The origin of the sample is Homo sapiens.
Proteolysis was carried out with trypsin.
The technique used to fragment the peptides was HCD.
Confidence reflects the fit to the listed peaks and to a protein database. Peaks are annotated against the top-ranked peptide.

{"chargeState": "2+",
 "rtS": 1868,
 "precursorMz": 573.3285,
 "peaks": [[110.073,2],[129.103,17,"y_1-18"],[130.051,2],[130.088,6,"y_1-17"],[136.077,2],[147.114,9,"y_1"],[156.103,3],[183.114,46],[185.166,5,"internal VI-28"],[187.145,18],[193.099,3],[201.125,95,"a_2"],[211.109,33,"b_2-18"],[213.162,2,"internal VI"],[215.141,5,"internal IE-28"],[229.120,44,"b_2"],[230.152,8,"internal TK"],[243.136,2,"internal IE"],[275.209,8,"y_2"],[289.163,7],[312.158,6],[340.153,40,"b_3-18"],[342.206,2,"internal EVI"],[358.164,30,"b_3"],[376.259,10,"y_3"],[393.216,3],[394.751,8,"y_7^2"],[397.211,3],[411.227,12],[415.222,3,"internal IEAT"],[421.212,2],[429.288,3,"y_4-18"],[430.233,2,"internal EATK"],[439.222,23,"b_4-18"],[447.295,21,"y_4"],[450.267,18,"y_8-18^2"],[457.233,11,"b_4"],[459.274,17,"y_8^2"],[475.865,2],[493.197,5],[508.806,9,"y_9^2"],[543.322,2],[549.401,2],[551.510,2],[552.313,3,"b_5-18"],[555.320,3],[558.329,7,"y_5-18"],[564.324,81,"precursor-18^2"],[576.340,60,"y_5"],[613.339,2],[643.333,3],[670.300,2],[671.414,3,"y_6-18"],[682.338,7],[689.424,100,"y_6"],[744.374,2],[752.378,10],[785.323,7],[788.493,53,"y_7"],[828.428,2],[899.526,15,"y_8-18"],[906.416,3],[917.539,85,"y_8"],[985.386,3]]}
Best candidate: EVEVIEATKK (confidence 99%)
PTMs: none | Share of listed intensity explained: 84% | Bonds covered: 9 of 9 | Protein match: Tektin-2 (TEKT2, Q9UIF3) | Organism: Homo sapiens | Measured neutral mass: 1144.642 Da